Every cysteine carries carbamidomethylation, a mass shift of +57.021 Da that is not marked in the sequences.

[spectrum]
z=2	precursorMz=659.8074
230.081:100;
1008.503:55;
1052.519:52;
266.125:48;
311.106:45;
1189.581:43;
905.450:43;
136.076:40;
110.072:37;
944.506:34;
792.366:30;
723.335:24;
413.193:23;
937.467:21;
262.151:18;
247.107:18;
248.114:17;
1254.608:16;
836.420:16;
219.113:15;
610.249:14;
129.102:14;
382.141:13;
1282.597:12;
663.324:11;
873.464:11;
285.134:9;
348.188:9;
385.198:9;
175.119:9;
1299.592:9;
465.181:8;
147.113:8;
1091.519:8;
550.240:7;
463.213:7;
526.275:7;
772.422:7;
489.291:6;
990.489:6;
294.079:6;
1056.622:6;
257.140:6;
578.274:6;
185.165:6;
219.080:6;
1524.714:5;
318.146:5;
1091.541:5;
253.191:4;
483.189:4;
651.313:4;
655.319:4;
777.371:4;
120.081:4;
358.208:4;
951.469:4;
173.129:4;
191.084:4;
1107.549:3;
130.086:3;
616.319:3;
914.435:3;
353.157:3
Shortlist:
* YM(+15.99)ATILM(+15.99)DSNK, 99%
Modifications: oxidation on M2 and oxidation on M7
Bonds covered: 9 of 10
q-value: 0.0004
Neutral mass: 1317.600 Da
Assigned peaks:
y1-H2O	129.102
y1-NH3	130.086
imm Y	136.076
y1	147.113
b2-CH4SO	247.107
b2	311.106
b3-CH4SO	318.146
y3	348.188
b3	382.141
y4	463.213
b4-H2O	465.181
b4	483.189
y10 2+	578.274
y5	610.249
y6	723.335
y7-CH4SO	772.422
y7	836.420
y8-CH4SO	873.464
y8	937.467
y9-CH4SO	944.506
y9-H2O	990.489
y9	1008.503
y10-CH4SO	1091.541

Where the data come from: The sample comes from Arabidopsis thaliana. Experimental condition: strain: Col-0; material: root; treatment: biotin 150 µM, 1 h; extract: streptavidin pull-down of biotinylated proteins. The protein sample was treated with trypsin for digestion. The measurements were made on Q Exactive HF. Fragment peaks have been charge-reduced to 1+ wherever their charge could be determined.